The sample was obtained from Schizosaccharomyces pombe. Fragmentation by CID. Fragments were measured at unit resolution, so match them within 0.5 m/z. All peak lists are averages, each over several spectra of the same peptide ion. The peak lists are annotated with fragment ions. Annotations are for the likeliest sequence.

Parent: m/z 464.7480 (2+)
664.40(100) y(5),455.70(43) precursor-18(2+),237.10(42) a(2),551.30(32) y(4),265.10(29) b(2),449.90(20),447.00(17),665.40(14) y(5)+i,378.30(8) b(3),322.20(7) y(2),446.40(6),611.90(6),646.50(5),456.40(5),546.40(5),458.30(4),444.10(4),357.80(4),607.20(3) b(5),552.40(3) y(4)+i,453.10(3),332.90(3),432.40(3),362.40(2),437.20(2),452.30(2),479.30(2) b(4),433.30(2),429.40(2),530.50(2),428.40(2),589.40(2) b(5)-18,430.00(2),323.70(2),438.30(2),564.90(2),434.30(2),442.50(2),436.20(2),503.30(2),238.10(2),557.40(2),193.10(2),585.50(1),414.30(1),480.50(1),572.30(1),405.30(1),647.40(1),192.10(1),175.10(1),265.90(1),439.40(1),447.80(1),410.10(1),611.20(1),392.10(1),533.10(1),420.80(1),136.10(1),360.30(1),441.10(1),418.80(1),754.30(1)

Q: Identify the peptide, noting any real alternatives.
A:
- TYLTQFR (very strong)

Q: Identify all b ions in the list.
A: b2, b3, b4 and b5.

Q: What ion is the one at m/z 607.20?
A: m/z 607.20 is b(5): the first 5 residues (TYLTQ), charge 1+.

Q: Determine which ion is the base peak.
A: The ion y(5) gives the peak at m/z 664.40; it corresponds to the last 5 residues (LTQFR), charge 1+.

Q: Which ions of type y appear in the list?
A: y2, y4 and y5.